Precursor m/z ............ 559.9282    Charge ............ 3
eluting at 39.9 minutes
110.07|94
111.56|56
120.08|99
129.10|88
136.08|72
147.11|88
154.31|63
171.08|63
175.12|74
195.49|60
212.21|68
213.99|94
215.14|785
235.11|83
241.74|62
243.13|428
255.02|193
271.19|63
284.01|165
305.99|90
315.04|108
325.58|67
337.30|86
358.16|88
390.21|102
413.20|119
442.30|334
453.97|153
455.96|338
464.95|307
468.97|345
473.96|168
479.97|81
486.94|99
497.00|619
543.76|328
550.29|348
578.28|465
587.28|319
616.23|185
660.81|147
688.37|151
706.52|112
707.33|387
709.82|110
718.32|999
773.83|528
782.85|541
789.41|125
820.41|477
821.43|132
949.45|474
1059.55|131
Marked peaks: y(1) = 175.12, y(3) = 390.21, y(5) = 578.28, y(6) = 707.33, y(7) = 820.41, y(8) = 949.45, y(9)^2 = 543.76, y(10)^2 = 587.28, y(11)^2 = 660.81, y(12)^2 = 718.32, y(13)^2 = 782.85, b(2) = 243.13, b(3) = 358.16, y(12)-17^2 = 709.82, y(13)-18^2 = 773.83, a(2) = 215.14, int FS = 235.11, H immonium = 110.07, F immonium = 120.08
Proposed peptides:
#1 LEDFSHELESTQSR, probability 0.99
Monoisotopic mass: 1676.7642 Da
Error: -0.8 ppm
Share of listed intensity explained: 55%
Cleavages seen: 11 of 13
Protein: Syntaxin-6 (STX6, O43752)
Location: 201-214
Order not shown by the fragments: S10-T11, Q12-S13

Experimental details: Organism(s): Homo sapiens. Tandem mass spectra were obtained by HCD.